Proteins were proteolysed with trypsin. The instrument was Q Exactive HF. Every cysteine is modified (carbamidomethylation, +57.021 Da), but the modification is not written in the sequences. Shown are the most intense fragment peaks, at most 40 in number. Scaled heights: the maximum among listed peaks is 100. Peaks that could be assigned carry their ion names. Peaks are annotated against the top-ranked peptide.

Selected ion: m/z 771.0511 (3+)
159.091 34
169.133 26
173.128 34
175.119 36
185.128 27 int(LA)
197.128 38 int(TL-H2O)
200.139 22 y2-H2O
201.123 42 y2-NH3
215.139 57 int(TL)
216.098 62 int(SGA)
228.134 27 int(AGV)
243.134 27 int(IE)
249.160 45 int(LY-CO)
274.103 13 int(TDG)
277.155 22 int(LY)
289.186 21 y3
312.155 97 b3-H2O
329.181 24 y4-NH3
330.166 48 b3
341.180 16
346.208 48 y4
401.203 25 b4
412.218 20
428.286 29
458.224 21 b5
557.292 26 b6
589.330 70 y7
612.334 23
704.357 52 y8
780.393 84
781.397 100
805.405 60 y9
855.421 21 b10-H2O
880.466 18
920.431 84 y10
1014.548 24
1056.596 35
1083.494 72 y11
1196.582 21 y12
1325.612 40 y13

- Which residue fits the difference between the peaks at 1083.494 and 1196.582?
  Spacing 113.088 -> leucine or isoleucine (L/I), residue mass 113.084.

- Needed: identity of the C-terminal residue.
  K (lysine).

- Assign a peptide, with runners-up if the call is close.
  DTLAGVSGATIELYDTDGSVGAAK
How sure: confident

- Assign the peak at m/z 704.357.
  m/z 704.357 is assigned as y8, that is, the last 8 residues (DGSVGAAK), charge 1+.